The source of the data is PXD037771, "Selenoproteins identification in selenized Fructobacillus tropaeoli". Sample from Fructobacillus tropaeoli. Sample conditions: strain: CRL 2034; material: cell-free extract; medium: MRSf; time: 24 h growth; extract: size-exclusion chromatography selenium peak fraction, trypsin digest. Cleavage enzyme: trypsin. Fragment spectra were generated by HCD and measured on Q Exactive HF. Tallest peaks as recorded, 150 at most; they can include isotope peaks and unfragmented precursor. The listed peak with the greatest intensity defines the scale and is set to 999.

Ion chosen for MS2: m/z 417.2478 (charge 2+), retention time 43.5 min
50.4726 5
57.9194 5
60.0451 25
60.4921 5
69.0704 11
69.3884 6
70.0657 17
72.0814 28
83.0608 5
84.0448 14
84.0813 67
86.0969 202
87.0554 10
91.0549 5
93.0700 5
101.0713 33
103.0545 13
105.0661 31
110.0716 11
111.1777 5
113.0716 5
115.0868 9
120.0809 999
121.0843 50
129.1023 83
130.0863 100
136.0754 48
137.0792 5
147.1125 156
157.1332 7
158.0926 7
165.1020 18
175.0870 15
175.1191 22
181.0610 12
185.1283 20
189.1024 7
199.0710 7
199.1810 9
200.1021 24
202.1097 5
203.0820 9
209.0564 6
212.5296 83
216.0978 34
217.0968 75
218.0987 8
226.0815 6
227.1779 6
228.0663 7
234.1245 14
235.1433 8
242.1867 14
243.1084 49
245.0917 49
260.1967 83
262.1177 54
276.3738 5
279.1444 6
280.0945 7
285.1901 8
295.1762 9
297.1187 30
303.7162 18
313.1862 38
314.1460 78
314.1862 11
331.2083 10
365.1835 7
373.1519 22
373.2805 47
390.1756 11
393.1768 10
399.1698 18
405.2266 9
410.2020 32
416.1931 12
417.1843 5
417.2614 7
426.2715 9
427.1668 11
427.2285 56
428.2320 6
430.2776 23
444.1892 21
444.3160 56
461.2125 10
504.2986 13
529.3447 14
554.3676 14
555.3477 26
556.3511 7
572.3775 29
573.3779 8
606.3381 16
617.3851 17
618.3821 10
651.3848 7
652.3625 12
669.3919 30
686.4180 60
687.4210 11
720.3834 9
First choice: FNQALIK, probability 0.99
Calculated monoisotopic mass: 832.4807 Da
Error: +0.4 ppm
Share of listed intensity explained: 73%
Cleavages seen: 6 of 6
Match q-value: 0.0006
Source protein: Extracellular matrix binding protein (FTRO_0010710, A0A3F3H5N4)
Protein positions: 142-148
Organism: Fructobacillus tropaeoli
Measured neutral mass: 832.481 Da
Peak assignments: y1 +K 147.11, y2 +I 260.20, y3 +L 373.28, y4 +A 444.32, y5 +Q 572.38, y6 +N 686.42, b2 +FN 262.12, b3 +Q 390.18, b4 +A 461.21, y1-H2O 129.10, y1-NH3 130.09, y2-H2O 242.19, y5-NH3 555.35, y6-NH3 669.39, b2-NH3 245.09, b3-NH3 373.15, b4-NH3 444.19, a2 234.12, AL-CO internal 157.13, AL internal 185.13, QA internal 200.10, NQ internal 243.11, QAL internal 313.19, NQA internal 314.15, QALI internal 426.27, NQAL internal 427.23, imm. Q-NH3 84.04, imm. K-NH3 84.08, imm. L/I 86.10, imm. N 87.06, imm. Q 101.07, imm. F 120.08, imm. F isotope 121.08, QAL internal isotope 314.19, NQAL internal isotope 428.23, y5-NH3 isotope 556.35, y5 isotope 573.38, y6 isotope 687.42